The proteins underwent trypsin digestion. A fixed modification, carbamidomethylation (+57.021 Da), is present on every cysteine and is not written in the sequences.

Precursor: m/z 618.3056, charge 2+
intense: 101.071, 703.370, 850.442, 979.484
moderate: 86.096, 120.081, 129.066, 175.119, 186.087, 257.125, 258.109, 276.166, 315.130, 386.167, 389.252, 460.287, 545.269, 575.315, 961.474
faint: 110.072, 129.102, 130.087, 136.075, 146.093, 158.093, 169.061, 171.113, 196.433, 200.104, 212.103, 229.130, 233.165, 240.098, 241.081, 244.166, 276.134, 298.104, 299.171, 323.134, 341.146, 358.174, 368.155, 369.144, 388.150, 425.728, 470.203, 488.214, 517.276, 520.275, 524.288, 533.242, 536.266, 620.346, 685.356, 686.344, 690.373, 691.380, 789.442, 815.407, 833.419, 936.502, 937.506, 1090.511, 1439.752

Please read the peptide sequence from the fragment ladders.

The precursor sits at m/z 618.3056 with charge 2+, so the neutral mass is 1234.597 Da.

Here is the y series, read from the C-terminus and starting from water plus a proton (19.018):
y1 175.119: +156.101 = R
y2 276.166: +101.047 = T
y3 389.252: +113.086 = L/I
y4 460.287: +71.035 = A
y5 575.315: +115.028 = D
y6 703.370: +128.055 = Q
y7 850.442: +147.072 = F
y8 979.484: +129.042 = E
Step from the last y ion to MH+: 256.12 = perhaps Q + Q

b ladder (N-terminus first), start = proton (1.007):
b 129.066: +128.059 = a gap that could be Q, or A + G
b 257.125: +128.059 = Q
b 386.167: +129.042 = E
b 533.242: +147.075 = F

Reading, N- to C-terminus: (128.059 Da)QEFQDALTR (unresolved stretches are given as masses). Each L may be isoleucine.

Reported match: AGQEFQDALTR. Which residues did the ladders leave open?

- AG: calculated 128.059, observed 128.059
Calculated mass 1234.594 Da; observed 1234.597 Da.

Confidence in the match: 0.99
Fragment ions: 86.096 is imm(L/I); 101.071 is a(2); 120.081 is imm(F); 129.066 is b(2); 158.093 is y(1)-NH3; 175.119 is y(1); 186.087 is internal GQ; 229.130 is a(3); 240.098 is b(3)-NH3; 257.125 is b(3); 258.109 is internal QE; 276.134 is internal FQ; 276.166 is y(2); 315.130 is internal GQE; 358.174 is a(4); 368.155 is b(4)-H2O; 369.144 is b(4)-NH3; 386.167 is b(4); 389.252 is y(3); 425.728 is y(7)^2; 460.287 is y(4); 533.242 is b(5); 545.269 is y(9)-H2O^2; 575.315 is y(5); 685.356 is y(6)-H2O; 686.344 is y(6)-NH3; 703.370 is y(6); 833.419 is y(7)-NH3; 850.442 is y(7); 961.474 is y(8)-H2O; 979.484 is y(8); 1090.511 is y(9)-NH3